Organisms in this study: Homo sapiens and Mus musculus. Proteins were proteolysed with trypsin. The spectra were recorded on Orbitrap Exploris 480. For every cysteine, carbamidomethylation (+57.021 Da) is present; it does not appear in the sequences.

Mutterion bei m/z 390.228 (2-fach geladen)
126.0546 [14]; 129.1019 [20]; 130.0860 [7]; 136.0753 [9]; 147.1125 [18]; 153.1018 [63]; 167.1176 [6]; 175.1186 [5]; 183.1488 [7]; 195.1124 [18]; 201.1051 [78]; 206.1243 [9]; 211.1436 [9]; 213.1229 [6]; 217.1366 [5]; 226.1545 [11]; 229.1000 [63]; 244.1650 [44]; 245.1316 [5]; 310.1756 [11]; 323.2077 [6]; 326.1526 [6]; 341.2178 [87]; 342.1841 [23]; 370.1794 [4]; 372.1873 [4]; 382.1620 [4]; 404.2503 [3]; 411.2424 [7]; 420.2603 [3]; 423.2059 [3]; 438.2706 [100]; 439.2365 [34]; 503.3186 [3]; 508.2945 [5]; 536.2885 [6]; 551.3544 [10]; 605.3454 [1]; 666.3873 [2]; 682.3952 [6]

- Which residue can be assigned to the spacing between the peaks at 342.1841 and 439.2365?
  A difference of 97.0524 is observed; it matches proline (P), residue mass 97.0528.

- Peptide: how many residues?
  Peptide length = 7 residues.

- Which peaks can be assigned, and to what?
  147.1125 y1+ +K | 244.1650 y2+ +P | 341.2178 y3+ +P | 438.2706 y4+ +P | 551.3544 y5+ +L | 682.3952 y6+ +M | 229.1000 b2+ +PM | 342.1841 b3+ +L | 439.2365 b4+ +P | 536.2885 b5+ +P | 129.1019 y1-H2O+ | 130.0860 y1-NH3+ | 226.1545 y2-H2O+ | 323.2077 y3-H2O+ | 420.2603 y4-H2O+ | 201.1051 a2+ | 411.2424 a4+ | 508.2945 a5+ | 167.1176 internal-PP-CO | 183.1488 internal-LP-CO | 195.1124 internal-PP | 211.1436 internal-LP | 217.1366 internal-ML-CO | 245.1316 internal-ML

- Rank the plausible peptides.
  PMLPPPK - confident, 99%

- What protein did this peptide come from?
  U2 snRNP-associated SURP motif-containing protein (U2SURP, O15042, Homo sapiens), residues 397 to 403 (shared; other genes: 1).

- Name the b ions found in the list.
  b2, b3, b4 and b5.